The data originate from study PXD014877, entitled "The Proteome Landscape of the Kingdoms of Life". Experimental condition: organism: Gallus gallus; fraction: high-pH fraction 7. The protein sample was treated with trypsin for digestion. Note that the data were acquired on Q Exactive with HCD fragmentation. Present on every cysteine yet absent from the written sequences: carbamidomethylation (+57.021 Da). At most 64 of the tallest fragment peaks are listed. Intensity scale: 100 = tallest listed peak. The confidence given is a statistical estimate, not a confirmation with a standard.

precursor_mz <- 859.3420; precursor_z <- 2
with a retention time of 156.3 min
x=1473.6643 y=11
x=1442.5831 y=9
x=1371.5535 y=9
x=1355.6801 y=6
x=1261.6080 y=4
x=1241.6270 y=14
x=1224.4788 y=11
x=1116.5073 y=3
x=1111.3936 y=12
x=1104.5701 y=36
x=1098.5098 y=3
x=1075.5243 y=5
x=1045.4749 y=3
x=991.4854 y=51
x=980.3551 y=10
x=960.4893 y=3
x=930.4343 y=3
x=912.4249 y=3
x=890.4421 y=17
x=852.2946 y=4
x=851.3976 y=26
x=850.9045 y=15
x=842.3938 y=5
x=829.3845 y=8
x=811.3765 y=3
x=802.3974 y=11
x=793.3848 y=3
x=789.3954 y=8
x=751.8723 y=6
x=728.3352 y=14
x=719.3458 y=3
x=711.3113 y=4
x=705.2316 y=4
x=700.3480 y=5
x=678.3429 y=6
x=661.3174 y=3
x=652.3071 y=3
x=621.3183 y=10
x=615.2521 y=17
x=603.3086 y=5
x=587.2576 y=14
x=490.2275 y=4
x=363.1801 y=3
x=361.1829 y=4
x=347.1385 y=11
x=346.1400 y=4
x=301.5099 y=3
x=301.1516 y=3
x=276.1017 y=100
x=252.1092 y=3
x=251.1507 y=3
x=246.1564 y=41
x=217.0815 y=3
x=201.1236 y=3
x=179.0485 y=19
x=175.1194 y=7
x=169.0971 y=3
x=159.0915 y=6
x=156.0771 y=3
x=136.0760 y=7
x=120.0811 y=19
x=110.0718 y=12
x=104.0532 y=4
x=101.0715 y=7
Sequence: YCEHDFQMLFAPC
Reliability: secure, 99%
Other candidates: nothing close
Mods: only the fixed ones | Precursor mass error: -2.3 ppm | Backbone bonds with an ion: 8 of 12 | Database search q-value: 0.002 | Neutral mass: 1716.669 Da | Cleavage: one end was not made by the enzyme
Matched peaks: 101.0715 [immonium Q] | 104.0532 [immonium M] | 110.0718 [immonium H] | 120.0811 [immonium F] | 136.0760 [immonium Y] | 179.0485 [y1] | 276.1017 [y2] | 347.1385 [y3] | 705.2316 [b5] | 852.2946 [b6] | 980.3551 [b7] | 1111.3936 [b8] | 1224.4788 [b9] | 1371.5535 [b10] | 1442.5831 [b11]